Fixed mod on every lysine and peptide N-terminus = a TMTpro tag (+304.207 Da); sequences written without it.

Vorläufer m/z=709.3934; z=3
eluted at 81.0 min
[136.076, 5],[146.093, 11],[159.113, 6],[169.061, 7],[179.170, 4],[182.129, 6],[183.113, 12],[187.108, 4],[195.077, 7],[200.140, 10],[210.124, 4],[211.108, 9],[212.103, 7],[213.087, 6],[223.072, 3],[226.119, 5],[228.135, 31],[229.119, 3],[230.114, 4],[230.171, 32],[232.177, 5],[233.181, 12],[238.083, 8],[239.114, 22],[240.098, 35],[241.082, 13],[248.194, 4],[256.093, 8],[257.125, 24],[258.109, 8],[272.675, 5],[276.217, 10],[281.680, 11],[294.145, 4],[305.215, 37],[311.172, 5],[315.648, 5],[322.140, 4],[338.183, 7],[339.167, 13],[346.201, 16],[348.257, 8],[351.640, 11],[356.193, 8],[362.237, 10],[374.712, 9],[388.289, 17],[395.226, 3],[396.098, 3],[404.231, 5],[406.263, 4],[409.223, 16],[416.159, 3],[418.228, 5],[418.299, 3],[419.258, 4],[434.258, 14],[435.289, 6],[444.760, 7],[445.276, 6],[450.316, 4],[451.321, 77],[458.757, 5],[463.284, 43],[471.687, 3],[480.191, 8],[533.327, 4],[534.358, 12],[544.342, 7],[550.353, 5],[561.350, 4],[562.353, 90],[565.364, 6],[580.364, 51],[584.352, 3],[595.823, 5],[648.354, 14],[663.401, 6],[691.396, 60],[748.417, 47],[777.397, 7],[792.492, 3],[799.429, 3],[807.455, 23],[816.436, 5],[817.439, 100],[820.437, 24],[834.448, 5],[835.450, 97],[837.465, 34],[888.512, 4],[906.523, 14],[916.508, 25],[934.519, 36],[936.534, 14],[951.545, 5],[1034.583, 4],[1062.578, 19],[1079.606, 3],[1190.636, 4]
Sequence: GTVEGSVQQVQEEK
Probability correct: 0.99
Runners-up: -
Theoretical neutral mass: 2125.1512 Da; Mass error: +3.4 ppm; Explained intensity: 70%; Bond coverage: 12 of 13; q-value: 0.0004; Source protein: PHD finger protein 24 (Phf24, A0A8I6GMB9); Location: 46-59; Species: Rattus norvegicus; Measured neutral mass: 2125.158 Da; Order not fixed by the main ion series: Q11-E12
Interpreted peaks: SV-CO internal = 159.113, SV internal = 187.108, VQ-CO internal = 200.140, VE-H2O internal = 211.108, VQ internal = 228.135, VE internal = 229.119, QE-CO internal = 230.114, QE-H2O internal = 240.098, QQ internal = 257.125, QE internal = 258.109, y2-H2O++ = 281.680, intact tag = 305.215, y3-H2O++ = 346.201, VQQ internal = 356.193, b1+ = 362.237, a2+ = 435.289, b2-H2O+ = 445.276, y1+ = 451.321, b2+ = 463.284, a3+ = 534.358, b3-H2O+ = 544.342, b3+ = 562.353, y2+ = 580.364, a4+ = 663.401, b4+ = 691.396, b5+ = 748.417, a6+ = 807.455, b6-H2O+ = 817.439, y4-NH3+ = 820.437, b6+ = 835.450, y4+ = 837.465, a7+ = 906.523, b7-H2O+ = 916.508, b7+ = 934.519, y5+ = 936.534, a8+ = 1034.583, b8+ = 1062.578, b9+ = 1190.636

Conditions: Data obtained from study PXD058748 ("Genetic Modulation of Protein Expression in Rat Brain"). Organism of origin: Rattus norvegicus. The sample: material: whole brain. Proteolysis was carried out with trypsin. MS/MS on Orbitrap Fusion, fragmentation by HCD.